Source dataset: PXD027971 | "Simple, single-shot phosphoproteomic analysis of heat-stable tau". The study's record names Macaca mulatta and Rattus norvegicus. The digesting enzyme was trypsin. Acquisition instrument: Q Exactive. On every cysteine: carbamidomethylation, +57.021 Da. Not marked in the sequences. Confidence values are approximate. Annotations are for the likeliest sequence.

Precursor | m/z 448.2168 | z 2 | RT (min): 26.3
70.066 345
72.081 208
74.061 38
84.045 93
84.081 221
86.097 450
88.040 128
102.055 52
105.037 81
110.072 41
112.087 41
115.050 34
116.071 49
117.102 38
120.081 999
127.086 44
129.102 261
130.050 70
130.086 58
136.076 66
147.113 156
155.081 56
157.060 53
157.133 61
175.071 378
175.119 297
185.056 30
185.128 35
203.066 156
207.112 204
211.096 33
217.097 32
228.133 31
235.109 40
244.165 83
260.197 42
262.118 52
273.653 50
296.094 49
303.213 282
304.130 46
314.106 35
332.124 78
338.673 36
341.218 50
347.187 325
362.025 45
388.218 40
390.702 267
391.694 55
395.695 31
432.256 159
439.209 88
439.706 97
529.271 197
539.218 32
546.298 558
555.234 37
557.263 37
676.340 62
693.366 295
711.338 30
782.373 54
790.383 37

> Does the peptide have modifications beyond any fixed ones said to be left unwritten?
No, none to report.

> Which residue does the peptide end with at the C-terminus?
R, arginine.

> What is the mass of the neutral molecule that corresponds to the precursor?
That works out to 894.419 Da: (m/z − 1.00728) × 2.

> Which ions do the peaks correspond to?
120.081 (imm(F)); 546.298 (y4); 175.071 (a2); 347.187 (y5(2+)); 175.119 (y1); 693.366 (y5); 303.213 (y2); 390.702 (y6(2+)); 84.081 (imm(K-17)); 207.112 (int SF-28); 529.271 (y4-17); 432.256 (y3); 203.066 (b2); 88.040 (a1); 439.706 (p-17(2+)); 84.045 (imm(E-18)); 439.209 (p-18(2+)); 332.124 (b3-18); 676.340 (y5-17); 102.055 (imm(E)); 262.118 (int FN); 273.653 (y4(2+)); 112.087 (imm(R-17)); 235.109 (int SF); 338.673 (y5-17(2+)); 217.097 (int SF-18); 185.056 (b2-18)

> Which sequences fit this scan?
DSFNEKR
Match probability: 99%

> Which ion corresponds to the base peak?
The signal at m/z 120.081 corresponds to imm(F), namely the immonium ion of phenylalanine.

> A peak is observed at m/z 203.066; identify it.
The signal at m/z 203.066 corresponds to b2, namely the first 2 residues (DS), charge 1+.

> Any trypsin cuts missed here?
The missed-cleavage count is 1, with no cut after K6.

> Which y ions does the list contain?
y1, y2, y3, y4, y5 and y6.